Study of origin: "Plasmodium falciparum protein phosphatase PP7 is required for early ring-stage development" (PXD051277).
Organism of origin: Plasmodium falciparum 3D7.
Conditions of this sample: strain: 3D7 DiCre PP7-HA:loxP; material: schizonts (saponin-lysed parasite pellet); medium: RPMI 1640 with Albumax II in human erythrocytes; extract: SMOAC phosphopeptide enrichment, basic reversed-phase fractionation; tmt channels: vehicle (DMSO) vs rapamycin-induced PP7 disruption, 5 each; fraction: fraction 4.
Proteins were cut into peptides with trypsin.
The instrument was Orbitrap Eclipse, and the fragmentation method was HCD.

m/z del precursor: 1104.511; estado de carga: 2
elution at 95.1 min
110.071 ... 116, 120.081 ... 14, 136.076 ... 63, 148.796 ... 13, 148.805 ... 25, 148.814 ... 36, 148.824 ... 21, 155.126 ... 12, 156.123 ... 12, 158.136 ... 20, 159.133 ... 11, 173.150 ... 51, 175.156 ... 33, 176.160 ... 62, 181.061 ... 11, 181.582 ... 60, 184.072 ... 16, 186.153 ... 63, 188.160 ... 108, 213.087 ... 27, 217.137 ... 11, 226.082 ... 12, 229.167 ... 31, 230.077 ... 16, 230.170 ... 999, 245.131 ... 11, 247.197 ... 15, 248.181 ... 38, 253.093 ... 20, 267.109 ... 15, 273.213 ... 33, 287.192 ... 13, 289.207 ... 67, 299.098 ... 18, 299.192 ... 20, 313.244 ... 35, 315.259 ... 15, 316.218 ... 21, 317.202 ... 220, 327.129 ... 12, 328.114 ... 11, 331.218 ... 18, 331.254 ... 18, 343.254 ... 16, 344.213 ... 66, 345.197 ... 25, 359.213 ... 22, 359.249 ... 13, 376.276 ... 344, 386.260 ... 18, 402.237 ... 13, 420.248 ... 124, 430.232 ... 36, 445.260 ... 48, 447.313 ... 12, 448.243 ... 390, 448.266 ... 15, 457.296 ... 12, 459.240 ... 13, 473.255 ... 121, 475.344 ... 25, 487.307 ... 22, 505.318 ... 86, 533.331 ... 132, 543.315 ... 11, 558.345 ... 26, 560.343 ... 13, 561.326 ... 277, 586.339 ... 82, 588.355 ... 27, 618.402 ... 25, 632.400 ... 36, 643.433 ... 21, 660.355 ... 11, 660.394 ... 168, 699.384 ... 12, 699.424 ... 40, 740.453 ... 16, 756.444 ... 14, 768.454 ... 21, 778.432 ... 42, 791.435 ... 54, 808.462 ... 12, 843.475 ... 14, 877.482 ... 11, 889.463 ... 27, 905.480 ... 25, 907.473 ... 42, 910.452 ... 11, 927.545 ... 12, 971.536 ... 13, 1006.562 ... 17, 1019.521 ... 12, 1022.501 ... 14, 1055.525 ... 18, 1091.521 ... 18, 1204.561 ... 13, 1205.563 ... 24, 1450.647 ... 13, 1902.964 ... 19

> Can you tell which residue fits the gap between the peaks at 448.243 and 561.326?
Here the gap is 113.083, a match for leucine or isoleucine (L/I) with its residue mass of 113.084.

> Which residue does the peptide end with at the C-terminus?
K (lysine).

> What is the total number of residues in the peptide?
A total of 14 residues.

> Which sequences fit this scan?
[TMT6plex]-SMIVMNNS[Phospho]DEC[Carbamidomethyl]IEK[TMT6plex] - 0.99

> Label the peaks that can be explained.
ion	m/z
internal MI-CO	217.14
cleaved tag	230.17
internal MI	245.13
a1	289.21
b1	317.20
y1-NH3	359.25
y1	376.28
a2	420.25
b2-H2O	430.23
b2	448.24
y2-H2O	487.31
y2	505.32
a3	533.33
b3-H2O	543.32
b3	561.33
y3	618.40
a4	632.40
b4	660.39
y4	778.43
b5	791.44
a6	877.48
y5-H2O	889.46
b6	905.48
y5	907.47
b7	1019.52
y6	1022.50
prec-H3PO4^2+	1055.53
y7-H3PO4	1091.52
y8-H3PO4	1205.56
y10-H3PO4	1450.65

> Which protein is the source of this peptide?
Protein DOP1 homolog PFC0245c (PFC0245c, O97239), residues 2811 to 2824.

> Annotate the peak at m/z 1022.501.
m/z 1022.501 is y6: the last 6 residues (DECIEK), charge 1+.

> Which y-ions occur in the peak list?
y1, y2, y3, y4, y5 and y6.